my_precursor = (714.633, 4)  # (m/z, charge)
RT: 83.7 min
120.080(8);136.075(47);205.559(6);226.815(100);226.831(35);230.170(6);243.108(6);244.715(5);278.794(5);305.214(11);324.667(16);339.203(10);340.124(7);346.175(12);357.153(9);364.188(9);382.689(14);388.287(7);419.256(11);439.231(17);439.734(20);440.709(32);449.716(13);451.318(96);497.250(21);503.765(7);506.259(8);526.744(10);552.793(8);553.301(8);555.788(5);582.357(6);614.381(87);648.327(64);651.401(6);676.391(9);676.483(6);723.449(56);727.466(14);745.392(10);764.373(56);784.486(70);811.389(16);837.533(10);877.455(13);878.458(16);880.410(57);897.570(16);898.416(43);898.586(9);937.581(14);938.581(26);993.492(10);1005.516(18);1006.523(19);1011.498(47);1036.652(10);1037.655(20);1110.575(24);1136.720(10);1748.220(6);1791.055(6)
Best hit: (tmtpro)-NNDYSLVYTVENNQLGLYK(tmtpro) (very strong, 99%)
Calculated mass: 2854.4998 Da
Intensity explained: 48%
Bond coverage: 11 of 18
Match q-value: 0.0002
Observed mass: 2854.503 Da
Residues the ladder does not order: N2-D3, Y8-Q14
Fragment annotation: y1 at 451.318; y2 at 614.381; y4 at 784.486; b3 at 648.327; b5-H2O at 880.410; imm. Y at 136.075; b6 at 1011.498; b5 at 898.416; b7 at 1110.575; b4 at 811.389; y5 at 897.570; y3 at 727.466; internal YSL-H2O at 346.175; b1 at 419.256; tag ion at 305.214; b6-H2O at 993.492; internal YSL at 364.188; internal NNQ at 357.153; internal NQ at 243.108
Apparently also in the isolation window: (tmtpro)-ESGADIQVVTLPVAAIPR [z=3] - y7 at 723.449; b5 at 764.373; b6 at 877.455; y9 at 937.581; b7 at 1005.516; y10 at 1036.652

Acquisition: The digesting enzyme was trypsin. Data were collected on Orbitrap Fusion Lumos.